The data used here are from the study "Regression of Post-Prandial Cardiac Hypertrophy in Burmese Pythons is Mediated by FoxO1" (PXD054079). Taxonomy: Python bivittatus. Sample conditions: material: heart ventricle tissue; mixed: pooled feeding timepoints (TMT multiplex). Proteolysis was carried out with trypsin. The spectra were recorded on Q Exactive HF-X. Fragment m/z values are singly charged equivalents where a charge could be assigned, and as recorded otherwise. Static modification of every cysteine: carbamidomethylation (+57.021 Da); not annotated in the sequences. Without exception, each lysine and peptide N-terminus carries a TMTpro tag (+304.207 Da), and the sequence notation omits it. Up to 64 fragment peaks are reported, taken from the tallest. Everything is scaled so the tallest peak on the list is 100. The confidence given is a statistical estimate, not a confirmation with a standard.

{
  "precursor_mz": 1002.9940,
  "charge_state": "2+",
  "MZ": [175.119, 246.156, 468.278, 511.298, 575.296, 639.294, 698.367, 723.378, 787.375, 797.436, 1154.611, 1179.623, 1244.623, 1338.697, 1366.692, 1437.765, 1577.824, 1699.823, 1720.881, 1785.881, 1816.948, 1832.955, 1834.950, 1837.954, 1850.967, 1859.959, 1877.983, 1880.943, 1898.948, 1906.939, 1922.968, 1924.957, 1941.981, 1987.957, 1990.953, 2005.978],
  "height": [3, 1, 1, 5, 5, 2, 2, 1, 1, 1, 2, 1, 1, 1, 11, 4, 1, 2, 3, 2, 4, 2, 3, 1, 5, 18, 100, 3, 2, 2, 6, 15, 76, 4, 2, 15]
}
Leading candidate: YTEVSNRPDVM[+15.9949]M[+15.9949]AR - very likely, 90%
Chemical formula: C77[13C]7H138N22[15N]2O28S2
Protein: Nebulette isoform X1 (NEBL, A0A9F2NVJ8)
Organism: Python bivittatus
Observed mass: 2003.973 Da
Assigned peaks:
175.119: y1
246.156: y2
468.278: b1
575.296: y5-CH4SO
639.294: y5
698.367: b3
787.375: y7-CH4SO
797.436: b4
1154.611: b7
1338.697: a9
1366.692: b9